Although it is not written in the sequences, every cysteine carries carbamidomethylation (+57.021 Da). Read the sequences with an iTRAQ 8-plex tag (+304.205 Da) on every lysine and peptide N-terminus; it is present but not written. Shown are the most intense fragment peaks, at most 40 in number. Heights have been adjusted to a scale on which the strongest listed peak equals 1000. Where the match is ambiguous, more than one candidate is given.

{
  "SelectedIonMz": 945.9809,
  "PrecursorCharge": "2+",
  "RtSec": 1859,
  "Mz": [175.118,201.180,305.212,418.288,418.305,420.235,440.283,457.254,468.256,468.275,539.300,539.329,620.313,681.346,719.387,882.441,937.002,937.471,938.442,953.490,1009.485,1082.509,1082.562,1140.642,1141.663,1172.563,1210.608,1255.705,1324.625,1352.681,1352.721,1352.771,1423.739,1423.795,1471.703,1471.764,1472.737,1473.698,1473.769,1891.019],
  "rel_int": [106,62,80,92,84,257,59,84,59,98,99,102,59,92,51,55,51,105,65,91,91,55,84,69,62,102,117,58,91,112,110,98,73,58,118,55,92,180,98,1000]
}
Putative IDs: {"DFNQEAYVGGTMVR": "99%"}
Modified residues: only the fixed ones
Share of listed intensity explained: 34%
Organism: Felis catus
Precursor neutral mass: 1889.947 Da
What each peak is:
- y_1+, 175.118
- whole tag, 305.212
- b_1+, 420.235
- y_6+, 620.313
- b_3+, 681.346
- y_7+, 719.387
- y_8+, 882.441
- parent-NH3++, 937.471
- b_5+, 938.442
- y_9+, 953.490
- b_6+, 1009.485
- y_10+, 1082.509
- b_7+, 1172.563
- y_11+, 1210.608
- y_12+, 1324.625
- y_13+, 1471.703

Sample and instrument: The sample derives from Felis catus. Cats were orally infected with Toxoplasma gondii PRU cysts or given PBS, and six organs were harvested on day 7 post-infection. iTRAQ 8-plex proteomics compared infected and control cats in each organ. For digestion, trypsin was used. Acquisition was done on TripleTOF 5600.